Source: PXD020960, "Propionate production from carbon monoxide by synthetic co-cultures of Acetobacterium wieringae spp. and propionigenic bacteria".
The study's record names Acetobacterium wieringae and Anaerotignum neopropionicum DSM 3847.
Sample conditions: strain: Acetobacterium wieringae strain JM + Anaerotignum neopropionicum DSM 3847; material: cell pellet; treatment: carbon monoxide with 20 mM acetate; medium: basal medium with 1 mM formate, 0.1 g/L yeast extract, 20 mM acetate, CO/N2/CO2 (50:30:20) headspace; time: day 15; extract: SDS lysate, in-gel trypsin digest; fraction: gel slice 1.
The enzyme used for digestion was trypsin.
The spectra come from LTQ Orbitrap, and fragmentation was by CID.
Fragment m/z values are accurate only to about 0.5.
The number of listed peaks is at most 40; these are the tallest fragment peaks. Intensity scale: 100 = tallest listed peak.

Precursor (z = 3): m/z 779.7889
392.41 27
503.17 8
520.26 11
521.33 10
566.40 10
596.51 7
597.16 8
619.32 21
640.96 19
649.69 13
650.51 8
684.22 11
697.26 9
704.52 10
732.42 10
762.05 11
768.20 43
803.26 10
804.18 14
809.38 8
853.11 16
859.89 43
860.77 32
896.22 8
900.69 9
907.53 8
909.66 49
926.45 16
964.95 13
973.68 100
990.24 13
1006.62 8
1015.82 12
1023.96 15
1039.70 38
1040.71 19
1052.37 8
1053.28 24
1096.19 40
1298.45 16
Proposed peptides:
#1 KISNIQEILPVLEQIVQTGSK (99%)
Molecular formula: C104H181N27O33 | Theoretical neutral mass: 2336.3315 Da | Precursor mass error: +5.7 ppm | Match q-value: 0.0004 | Protein match: Chaperonin GroEL (groL, A0A1F2PEH1) | Protein positions: 224-244 | Neutral mass: 2336.345 Da
Peak labels:
392.41 27 y4
503.17 8 y5-NH3
520.26 11 y5
521.33 10 ?
566.40 10 ?
596.51 7 ?
597.16 8 ?
619.32 21 y6
640.96 19 y12-H2O^2
649.69 13 ?
650.51 8 ?
684.22 11 b6
697.26 9 ?
704.52 10 ?
732.42 10 y7
762.05 11 ?
768.20 43 ?
803.26 10 b14^2
804.18 14 ?
809.38 8 ?
853.11 16 ?
859.89 43 b15^2
860.77 32 ?
896.22 8 ?
900.69 9 b16-H2O^2
907.53 8 ?
909.66 49 b16^2
926.45 16 b8
964.95 13 ?
973.68 100 b17^2
990.24 13 ?
1006.62 8 ?
1015.82 12 ?
1023.96 15 b18^2
1039.70 38 b9
1040.71 19 b9 M+1
1052.37 8 ?
1053.28 24 ?
1096.19 40 b20^2
1298.45 16 ?